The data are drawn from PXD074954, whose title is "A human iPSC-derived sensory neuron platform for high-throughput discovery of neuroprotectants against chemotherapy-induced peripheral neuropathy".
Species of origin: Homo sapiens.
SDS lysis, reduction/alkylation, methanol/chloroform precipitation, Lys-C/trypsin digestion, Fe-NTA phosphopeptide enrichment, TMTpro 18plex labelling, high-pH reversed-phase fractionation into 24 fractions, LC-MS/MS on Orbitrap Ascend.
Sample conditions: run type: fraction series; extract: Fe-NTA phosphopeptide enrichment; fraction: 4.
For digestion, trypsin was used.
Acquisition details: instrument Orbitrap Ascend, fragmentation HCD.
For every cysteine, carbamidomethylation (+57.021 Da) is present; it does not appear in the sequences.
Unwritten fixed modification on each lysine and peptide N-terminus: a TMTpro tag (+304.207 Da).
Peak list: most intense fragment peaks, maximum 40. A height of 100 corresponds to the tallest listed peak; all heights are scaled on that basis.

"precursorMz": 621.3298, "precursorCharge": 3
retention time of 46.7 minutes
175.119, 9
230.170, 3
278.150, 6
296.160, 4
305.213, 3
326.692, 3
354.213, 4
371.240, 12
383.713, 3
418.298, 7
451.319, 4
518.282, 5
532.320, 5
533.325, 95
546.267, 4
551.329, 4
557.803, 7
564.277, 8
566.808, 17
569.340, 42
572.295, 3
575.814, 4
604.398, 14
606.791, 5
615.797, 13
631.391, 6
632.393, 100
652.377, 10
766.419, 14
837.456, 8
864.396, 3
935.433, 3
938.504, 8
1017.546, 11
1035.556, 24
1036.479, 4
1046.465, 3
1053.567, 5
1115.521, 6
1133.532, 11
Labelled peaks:
b3+	632.393
b2+	533.325
y5+	569.340
y10-H3PO4+	1035.556
y11-H3PO4++	566.808
y7-H3PO4+	766.419
a3+	604.398
y11++	615.797
y3+	371.240
y10+	1133.532
y6-H3PO4+	652.377
y1+	175.119
y9-H3PO4+	938.504
y8-H3PO4+	837.456
b1+	418.298
PPT-H2O internal	278.150
y10-H2O+	1115.521
y11-H2O++	606.791
y10-H3PO4++	518.282
y9+	1036.479
PPT internal	296.160
y3-NH3+	354.213
y5-H2O+	551.329
y7-H3PO4++	383.713
y6-H3PO4++	326.692
y8+	935.433
intact tag	305.213
y7+	864.396
Peptide: IDVPPTANT(+79.97)PTPVR
P(correct): 99%
Other possibilities: n/a
Modified residues: phosphorylation on T9
Chemical formula: C73[13C]7H134N19[15N]2O27P
Monoisotopic mass: 1860.9671 Da
Error: +0.2 ppm
Explained intensity: 87%
Backbone bonds with an ion: 10 of 13
Protein match: Arf-GAP with GTPase, ANK repeat and PH domain-containing protein 1 (AGAP1, Q9UPQ3)
Position in protein: 295-308
Species: Homo sapiens
Neutral mass: 1860.968 Da
Residues whose order the peaks leave open: N8-T9, P10-T11, P12-V13